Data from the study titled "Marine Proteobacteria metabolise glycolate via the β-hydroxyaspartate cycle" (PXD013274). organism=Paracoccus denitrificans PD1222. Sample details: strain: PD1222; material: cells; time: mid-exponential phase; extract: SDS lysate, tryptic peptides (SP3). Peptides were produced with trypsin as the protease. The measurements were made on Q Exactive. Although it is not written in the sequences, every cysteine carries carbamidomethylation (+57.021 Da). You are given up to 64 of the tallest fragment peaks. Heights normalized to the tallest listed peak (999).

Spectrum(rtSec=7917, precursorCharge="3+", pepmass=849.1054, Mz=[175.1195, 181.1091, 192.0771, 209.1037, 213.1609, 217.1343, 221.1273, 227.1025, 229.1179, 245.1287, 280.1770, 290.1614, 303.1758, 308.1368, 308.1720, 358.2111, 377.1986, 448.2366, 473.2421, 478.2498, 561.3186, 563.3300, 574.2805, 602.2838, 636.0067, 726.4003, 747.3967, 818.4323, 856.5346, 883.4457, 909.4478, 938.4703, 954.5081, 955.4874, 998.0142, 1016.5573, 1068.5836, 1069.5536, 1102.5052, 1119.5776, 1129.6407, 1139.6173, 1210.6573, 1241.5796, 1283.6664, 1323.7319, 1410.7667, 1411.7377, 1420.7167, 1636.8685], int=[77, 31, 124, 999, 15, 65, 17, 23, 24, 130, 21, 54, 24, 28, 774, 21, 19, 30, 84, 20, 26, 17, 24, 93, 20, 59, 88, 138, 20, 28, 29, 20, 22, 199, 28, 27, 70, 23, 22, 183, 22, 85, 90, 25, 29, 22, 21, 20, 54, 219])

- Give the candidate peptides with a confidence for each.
    AHVPFLDEPESLAAIHAWLAAMR [99%]

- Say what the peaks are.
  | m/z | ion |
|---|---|
| 175.12 | y_1 |
| 181.11 | a_2 |
| 209.10 | b_2 |
| 217.13 | int PF-CO |
| 227.10 | int EP |
| 229.12 | int LD |
| 245.13 | int PF |
| 280.18 | a_3 |
| 290.16 | b_3-H2O |
| 308.17 | b_3 |
| 358.21 | int PFL |
| 377.20 | y_3 |
| 448.24 | y_4 |
| 473.24 | int PFLD |
| 478.25 | y_8 2+ |
| 561.32 | y_5 |
| 602.28 | int PFLDE |
| 747.40 | y_6 |
| 818.43 | y_7 |
| 883.45 | y_16 2+ |
| 909.45 | b_8 |
| 938.47 | y_8-NH3 |
| 955.49 | y_8 |
| 1068.58 | y_9 |
| 1119.58 | y_20 2+ |
| 1139.62 | y_10 |
| 1210.66 | y_11 |
| 1323.73 | y_12 |
| 1410.77 | y_13 |
| 1636.87 | y_15 |

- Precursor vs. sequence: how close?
  Theoretical m/z = 849.1055, thus error = -0.1 ppm.

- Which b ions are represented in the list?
  b2, b3 and b8.

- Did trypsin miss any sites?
  The peptide contains none.